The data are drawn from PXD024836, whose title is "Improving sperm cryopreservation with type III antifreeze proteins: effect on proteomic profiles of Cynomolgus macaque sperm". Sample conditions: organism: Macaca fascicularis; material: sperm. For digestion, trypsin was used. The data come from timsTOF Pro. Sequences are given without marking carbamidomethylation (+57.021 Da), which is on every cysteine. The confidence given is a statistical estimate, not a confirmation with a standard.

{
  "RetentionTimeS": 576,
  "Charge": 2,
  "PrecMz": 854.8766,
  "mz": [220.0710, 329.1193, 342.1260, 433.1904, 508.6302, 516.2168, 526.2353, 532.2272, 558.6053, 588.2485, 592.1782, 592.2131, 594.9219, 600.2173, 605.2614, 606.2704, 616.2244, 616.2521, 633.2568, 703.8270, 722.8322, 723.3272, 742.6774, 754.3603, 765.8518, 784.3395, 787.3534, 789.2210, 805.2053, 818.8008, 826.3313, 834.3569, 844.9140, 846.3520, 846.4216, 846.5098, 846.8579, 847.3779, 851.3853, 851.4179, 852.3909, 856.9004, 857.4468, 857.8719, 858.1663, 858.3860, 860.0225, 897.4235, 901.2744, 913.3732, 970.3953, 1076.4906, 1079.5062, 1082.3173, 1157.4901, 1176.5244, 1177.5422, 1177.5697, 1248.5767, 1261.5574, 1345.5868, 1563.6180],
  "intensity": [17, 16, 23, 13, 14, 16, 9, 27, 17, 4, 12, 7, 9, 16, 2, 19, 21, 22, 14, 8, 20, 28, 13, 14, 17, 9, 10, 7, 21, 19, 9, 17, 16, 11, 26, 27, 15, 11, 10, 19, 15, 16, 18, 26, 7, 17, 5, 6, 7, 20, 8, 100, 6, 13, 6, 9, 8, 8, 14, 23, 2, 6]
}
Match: CSVNATPQQMSQTEK (highly likely, 90%)
Formula: C67H113N21O27S2 | Theoretical neutral mass: 1707.7556 Da | Intensity explained: 33% | Bonds covered: 5 of 14 | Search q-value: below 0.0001 | Order taken from the database: C1-N4, P7-Q8, M10-K15
Fragment assignments:
a2	220.0710
b3-H2O	329.1193
a6	605.2614
b6-NH3	616.2244
b6	633.2568
y13-NH3(2+)	722.8322
y6	723.3272
y14-H2O(2+)	765.8518
y7-NH3	834.3569
prec-NH3(2+)	846.3520
prec-NH3(2+) iso1	846.8579
y7	851.3853
y9	1076.4906
y10	1177.5422
y11	1248.5767
y12-NH3	1345.5868